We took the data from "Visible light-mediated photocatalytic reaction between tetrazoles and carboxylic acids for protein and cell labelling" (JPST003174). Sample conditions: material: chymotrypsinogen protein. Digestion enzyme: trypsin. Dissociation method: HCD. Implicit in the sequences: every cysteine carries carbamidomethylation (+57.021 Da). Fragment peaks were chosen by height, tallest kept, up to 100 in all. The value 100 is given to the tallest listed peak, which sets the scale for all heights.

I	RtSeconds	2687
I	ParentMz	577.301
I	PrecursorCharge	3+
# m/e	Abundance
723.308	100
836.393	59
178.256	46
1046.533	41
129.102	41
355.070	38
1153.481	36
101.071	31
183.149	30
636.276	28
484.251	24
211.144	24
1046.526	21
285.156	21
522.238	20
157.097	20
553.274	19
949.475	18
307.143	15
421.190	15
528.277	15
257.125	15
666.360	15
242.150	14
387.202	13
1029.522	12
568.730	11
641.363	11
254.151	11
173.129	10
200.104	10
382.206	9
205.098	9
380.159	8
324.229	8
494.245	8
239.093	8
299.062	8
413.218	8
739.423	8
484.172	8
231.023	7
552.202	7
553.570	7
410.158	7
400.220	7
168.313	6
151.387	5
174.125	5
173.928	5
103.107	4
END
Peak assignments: y6 = 723.308, y7 = 836.393, y9 = 1046.533, a1 = 129.102, Q immonium = 101.071, int(LP-CO) = 183.149, y5 = 636.276, b4 = 484.251, int(LP) = 211.144, b2 = 285.156, y4 = 522.238, b1 = 157.097, b5-H2O = 553.274, y8 = 949.475, y2 = 307.143, y3 = 421.190, int(QQ) = 257.125, b6-H2O = 666.360, int(QA) = 200.104, int(LPL) = 324.229, b3 = 413.218, int(QASL) = 400.220
Peptide matches:
1. [Carbamyl]-LQQASLPLLSNTNCK | 0.90
Calculated mass: 1728.8829 Da
Bond coverage: 12 of 14
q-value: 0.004
Neutral mass: 1728.881 Da
Residues the ladder does not order: S5-L6, C14-K15